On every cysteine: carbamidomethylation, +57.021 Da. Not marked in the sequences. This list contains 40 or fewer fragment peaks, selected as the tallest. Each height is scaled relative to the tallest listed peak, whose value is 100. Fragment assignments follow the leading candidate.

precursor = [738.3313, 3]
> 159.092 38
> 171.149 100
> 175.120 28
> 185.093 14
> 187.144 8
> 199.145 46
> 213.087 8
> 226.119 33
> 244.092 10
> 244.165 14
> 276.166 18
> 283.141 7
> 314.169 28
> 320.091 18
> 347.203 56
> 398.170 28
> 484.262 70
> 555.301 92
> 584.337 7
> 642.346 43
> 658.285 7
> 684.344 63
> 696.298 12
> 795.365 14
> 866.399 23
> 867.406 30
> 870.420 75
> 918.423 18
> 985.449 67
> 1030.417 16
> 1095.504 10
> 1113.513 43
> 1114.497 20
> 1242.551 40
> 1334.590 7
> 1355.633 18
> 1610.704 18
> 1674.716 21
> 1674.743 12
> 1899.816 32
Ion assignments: y1 +R 175.120; y2 +T 276.166; y3 +A 347.203; y4 +H 484.262; y5 +A 555.301; y6 +E 684.344; y7 +W 870.420; y8 +D 985.449; y9 +Q 1113.513; y10 +E 1242.551; y11 +L 1355.633; y14 +GDM(+15.99) 1674.716; y16 +PQ 1899.816; b2 +VV 199.145; b3 +D 314.169; y9-H2O 1095.504; a2 171.149; internal DP-CO 185.093; internal DP 213.087; internal PQ 226.119; internal QD 244.092; internal PQG 283.141; internal GDM(+15.99) 320.091; internal DPQG 398.170; internal PQGDM(+15.99)L 658.285; immonium W 159.092
Match: VVDPQGDM(+15.99)LEQDWEAHATR
Match probability: 0.90
Close rivals: -
Chemical formula: C93H141N27O34S; Theoretical neutral mass: 2211.9855 Da; Explained intensity: 80%; Bond coverage: 14 of 18; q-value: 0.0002; Measured neutral mass: 2211.972 Da

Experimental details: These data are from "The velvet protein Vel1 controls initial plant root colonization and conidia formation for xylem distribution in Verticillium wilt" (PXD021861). Sampled organism(s): Verticillium dahliae JR2. Experimental condition: strain: JR2; material: mycelium; medium: potato dextrose medium; time: 72 h growth; extract: GFP-Trap affinity pull-down. Proteolytic enzyme: trypsin. Spectra were acquired on Q Exactive HF. Note that fragments of known charge are reported as if singly charged.